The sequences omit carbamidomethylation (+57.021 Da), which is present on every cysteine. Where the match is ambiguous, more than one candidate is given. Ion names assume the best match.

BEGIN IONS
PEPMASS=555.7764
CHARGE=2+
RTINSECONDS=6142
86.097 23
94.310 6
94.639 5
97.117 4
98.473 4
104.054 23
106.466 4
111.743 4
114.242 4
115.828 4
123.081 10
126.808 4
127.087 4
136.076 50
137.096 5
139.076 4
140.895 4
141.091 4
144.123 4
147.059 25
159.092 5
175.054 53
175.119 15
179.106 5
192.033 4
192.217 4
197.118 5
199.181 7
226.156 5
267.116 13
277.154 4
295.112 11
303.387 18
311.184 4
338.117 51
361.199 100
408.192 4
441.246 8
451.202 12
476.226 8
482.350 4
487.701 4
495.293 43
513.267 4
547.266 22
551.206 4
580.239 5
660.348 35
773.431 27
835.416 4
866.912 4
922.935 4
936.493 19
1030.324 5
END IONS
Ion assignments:
175.119	y1 +R
361.199	y2 +W
476.226	y3 +D
547.266	y4 +A
660.348	y5 +I
773.431	y6 +L
936.493	y7 +Y
175.054	b1 +[+43.0058]-M
338.117	b2 +Y
451.202	b3 +L
147.059	a1
277.154	int. YL
86.097	Imm-L/I
104.054	Imm-M
136.076	Imm-Y
159.092	Imm-W
Sequence: [+43.0058]-MYLIADWR [0.90]
Modified residues: carbamylation on the N-terminus; Error: +4.9 ppm; Intensity explained: 66%; Cleavages seen: 7 of 7; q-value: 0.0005; Protein match: Aspartate--tRNA(Asp/Asn) ligase (aspS, Q6LWU0); Residues: 1-8; Protein's organism: Methanococcus maripaludis; Precursor neutral mass: 1109.538 Da; Order not shown by the fragments: none

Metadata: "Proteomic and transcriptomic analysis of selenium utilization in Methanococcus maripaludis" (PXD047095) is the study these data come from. Organism(s): Methanococcus maripaludis. Cell pellets lysed in urea/thiourea, reduced with DTT, alkylated with iodoacetamide, trypsin digested, ZipTip C18 desalted; nanoLC on Acclaim PepMap C18 with label-free DDA on a Q Exactive HF via NanoMate. Conditions of this sample: strain: JJ (DSM 2067); genome: CP026606; material: cells; medium: McSe medium. Cleaved with trypsin. Fragmentation method: HCD.